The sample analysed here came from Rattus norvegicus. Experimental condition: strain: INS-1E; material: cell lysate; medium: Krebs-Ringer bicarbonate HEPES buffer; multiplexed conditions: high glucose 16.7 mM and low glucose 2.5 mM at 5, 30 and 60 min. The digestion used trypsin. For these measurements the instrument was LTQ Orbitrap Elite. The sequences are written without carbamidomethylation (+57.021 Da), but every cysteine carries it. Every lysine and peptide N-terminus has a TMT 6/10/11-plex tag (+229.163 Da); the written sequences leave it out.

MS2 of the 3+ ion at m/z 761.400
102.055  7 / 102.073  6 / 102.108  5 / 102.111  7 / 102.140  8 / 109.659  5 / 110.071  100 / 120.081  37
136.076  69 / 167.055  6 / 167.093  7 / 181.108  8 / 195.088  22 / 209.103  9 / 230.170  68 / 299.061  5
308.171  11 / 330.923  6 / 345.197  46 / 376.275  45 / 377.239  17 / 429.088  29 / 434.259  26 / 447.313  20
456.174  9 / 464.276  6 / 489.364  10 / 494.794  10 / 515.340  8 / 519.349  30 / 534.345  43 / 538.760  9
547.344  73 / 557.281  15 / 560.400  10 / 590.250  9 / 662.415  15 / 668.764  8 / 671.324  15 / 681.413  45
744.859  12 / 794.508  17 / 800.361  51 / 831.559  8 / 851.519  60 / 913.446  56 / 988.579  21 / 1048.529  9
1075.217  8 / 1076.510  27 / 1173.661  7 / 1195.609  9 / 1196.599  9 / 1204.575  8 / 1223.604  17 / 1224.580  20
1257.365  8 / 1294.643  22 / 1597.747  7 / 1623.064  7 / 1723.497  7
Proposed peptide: DPDNELYFAHGLFSAK
Estimated confidence: 99%
Close rivals: none
Modifications: only the fixed ones; Molecular formula: C100[13C]8H158N22[15N]2O30; Intensity explained: 64%; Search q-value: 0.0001; Protein match: Phosphatidylinositol-specific phospholipase C, X domain containing 3 (Plcxd3, D4A1H2); Measured neutral mass: 2281.178 Da
Marked peaks: imm(H) (110.07), imm(Y) (136.08), cleaved tag (230.17), y6 (851.52), b6 (913.45), b5 (800.36), b1 (345.20), y1 (376.28), y4 (681.41), y3 (534.35), imm(F) (120.08), b7 (1076.51), internal HG (195.09), y7 (988.58), y2 (447.31), b4 (671.32), b3 (557.28), b11++ (744.86), internal HGL (308.17), y7++ (494.79), internal AH (209.10), internal PDNE (456.17), internal AH-CO (181.11), imm(E) (102.06), internal HG-CO (167.09)